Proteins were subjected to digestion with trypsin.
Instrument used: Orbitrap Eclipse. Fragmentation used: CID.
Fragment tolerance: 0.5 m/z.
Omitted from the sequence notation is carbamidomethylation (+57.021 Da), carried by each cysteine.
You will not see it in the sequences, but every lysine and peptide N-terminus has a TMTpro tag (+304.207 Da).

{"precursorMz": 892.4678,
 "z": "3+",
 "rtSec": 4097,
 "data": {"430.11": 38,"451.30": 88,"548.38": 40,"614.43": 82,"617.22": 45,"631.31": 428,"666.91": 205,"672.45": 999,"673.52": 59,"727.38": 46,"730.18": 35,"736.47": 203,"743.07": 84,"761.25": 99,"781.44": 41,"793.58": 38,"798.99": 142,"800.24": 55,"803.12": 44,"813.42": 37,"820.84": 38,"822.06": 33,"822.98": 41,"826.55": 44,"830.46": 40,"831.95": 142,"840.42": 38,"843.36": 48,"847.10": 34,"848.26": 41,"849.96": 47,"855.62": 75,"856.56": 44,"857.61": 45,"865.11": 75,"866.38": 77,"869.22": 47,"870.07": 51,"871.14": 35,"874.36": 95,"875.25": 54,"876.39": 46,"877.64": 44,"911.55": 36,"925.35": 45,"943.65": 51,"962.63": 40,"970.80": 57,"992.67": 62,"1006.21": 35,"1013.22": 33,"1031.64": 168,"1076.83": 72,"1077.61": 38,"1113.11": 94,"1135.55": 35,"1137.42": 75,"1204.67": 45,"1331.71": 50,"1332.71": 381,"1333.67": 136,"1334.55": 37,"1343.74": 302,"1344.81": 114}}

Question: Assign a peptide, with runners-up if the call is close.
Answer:
1. ATQMPEGGQGAPPMYQLYK | 0.99

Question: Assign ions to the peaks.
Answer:
451.30	y1+
614.43	y2+
631.31	b10++
666.91	b11++
672.45	y8++
736.47	b4+ or y10++
855.62	y4+
856.56	y4+ isotope
857.61	y13++
962.63	b6+
1031.64	b17++
1113.11	b18++
1204.67	b9+
1332.71	b11+
1333.67	b11+ isotope
1343.74	y8+
1344.81	y8+ isotope

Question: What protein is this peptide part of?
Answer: DNA-dependent protein kinase catalytic subunit (PRKDC, P78527), residues 945 to 963.